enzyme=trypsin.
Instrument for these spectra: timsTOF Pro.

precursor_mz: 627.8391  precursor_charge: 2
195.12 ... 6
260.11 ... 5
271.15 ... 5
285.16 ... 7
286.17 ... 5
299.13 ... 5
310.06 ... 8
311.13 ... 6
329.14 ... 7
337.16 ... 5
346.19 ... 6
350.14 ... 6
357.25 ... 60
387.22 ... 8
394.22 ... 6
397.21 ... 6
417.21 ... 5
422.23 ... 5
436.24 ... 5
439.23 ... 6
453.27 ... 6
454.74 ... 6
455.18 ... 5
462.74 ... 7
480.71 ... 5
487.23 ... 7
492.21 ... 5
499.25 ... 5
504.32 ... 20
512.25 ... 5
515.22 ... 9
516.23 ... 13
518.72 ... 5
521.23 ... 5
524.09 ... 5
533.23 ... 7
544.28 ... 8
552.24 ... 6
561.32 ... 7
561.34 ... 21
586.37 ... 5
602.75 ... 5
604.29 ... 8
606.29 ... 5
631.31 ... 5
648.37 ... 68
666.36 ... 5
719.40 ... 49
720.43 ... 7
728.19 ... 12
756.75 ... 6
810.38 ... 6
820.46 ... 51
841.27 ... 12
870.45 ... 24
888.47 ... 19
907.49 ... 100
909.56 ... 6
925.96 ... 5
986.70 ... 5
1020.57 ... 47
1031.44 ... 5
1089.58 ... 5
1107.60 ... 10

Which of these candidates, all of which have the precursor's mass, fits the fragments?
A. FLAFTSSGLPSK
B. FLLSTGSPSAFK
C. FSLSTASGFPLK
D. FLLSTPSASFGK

FSLSTASGFPLK, candidate C.

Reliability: 99%
Peak labels:
  357.25 y3
  417.21 b4-H2O
  504.32 y4
  561.34 y5
  648.37 y6
  719.40 y7
  820.46 y8
  907.49 y9
  1020.57 y10
  1089.58 y11-H2O
  1107.60 y11